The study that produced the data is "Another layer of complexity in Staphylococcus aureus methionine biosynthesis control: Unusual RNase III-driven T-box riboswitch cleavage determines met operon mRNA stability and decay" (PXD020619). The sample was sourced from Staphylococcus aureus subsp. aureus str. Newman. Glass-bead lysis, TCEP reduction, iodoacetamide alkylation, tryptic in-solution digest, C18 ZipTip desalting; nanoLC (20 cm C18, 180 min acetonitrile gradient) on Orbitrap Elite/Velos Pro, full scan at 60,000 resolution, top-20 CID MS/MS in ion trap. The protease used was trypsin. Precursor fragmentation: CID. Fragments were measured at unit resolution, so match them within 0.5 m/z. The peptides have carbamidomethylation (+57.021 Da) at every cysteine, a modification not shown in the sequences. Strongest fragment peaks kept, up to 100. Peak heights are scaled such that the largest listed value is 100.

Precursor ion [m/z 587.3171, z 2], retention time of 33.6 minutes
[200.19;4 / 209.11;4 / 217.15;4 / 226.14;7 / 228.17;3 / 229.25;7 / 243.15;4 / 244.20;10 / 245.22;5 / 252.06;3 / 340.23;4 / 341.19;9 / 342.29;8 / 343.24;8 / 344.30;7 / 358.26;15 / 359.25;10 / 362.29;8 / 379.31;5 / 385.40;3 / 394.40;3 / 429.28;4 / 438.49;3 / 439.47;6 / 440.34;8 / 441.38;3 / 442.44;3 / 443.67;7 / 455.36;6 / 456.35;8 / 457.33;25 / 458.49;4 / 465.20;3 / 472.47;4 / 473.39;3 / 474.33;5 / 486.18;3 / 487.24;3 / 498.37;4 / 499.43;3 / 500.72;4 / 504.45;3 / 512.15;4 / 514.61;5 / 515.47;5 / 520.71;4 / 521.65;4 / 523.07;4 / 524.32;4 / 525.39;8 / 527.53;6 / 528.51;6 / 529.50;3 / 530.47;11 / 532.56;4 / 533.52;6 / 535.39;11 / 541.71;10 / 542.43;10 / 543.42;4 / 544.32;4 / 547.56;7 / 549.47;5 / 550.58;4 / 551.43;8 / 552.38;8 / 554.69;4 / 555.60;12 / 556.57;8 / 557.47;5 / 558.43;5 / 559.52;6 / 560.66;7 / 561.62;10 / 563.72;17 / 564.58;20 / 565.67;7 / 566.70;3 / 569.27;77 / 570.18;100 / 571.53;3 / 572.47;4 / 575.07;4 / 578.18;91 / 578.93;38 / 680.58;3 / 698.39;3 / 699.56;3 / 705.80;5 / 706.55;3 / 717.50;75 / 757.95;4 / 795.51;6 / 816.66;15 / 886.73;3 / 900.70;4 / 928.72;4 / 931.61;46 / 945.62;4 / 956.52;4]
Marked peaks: y3 +MTK 379.31 | y5 +GI 549.47 | y7 +PA 717.50 | y8 +V 816.66 | y9 +D 931.61 | y10²⁺ +K 530.47 | b2 +NK 243.15 | b3 +D 358.26 | b4 +V 457.33 | b8 795.51 | y3-NH3 362.29 | y4-H2O 474.33 | b2-NH3 226.14 | b3-H2O 340.23 | b3-NH3 341.19 | b4-NH3 440.34 | precursor-H2O²⁺ 578.18 | b4-NH3 iso1 441.38 | b4 iso1 458.49
Peptide: NKDVPAGIMTK
Match confidence: 0.99
Other contenders: none
Modifications: none; Elemental formula: C50H88N14O16S; Monoisotopic mass: 1172.6223 Da; Explained intensity: 35%; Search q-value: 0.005; Source protein: Acetyl-coenzyme A carboxylase carboxyl transferase subunit beta (accD, A6QHN5); Residues: 22-32; Protein's organism: Staphylococcus aureus; Measured neutral mass: 1172.620 Da